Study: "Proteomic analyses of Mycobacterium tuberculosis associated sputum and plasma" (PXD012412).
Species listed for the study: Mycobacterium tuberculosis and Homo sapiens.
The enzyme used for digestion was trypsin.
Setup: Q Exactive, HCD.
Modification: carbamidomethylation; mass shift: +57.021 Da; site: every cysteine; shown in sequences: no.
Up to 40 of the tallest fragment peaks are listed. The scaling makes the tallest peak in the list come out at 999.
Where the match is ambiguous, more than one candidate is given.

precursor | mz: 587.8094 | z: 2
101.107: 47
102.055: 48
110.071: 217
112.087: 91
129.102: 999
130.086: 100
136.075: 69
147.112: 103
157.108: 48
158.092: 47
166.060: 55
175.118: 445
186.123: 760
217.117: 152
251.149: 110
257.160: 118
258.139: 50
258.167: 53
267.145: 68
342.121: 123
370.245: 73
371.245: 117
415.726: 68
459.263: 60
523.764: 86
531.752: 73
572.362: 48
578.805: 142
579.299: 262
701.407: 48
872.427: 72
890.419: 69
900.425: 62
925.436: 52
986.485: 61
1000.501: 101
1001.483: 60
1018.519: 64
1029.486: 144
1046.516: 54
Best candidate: KSEEEVAARR, probability 99%
Mods: none | Elemental formula: C47H83N17O18 | Calculated monoisotopic mass: 1173.6102 Da | Share of listed intensity explained: 31% | Bonds covered: 5 of 9 | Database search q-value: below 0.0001 | From protein: Lactotransferrin (LTF, P02788) | Residues: 352-361 | Protein's organism: Homo sapiens | Precursor neutral mass: 1173.604 Da | Stretches of unproven order: S2-E3, V6-R9
Fragment assignments: {"y1": 175.118, "prec-NH3^2": 579.299, "y9-NH3": 1029.486, "prec-H2O^2": 578.805, "b9": 1000.501, "immonium R-NH3": 112.087, "y9^2": 523.764, "y7^2": 415.726, "y9": 1046.516, "y5": 572.362, "immonium E": 102.055, "y1-H2O": 157.108, "y6": 701.407, "y1-NH3": 158.092, "a1": 101.107}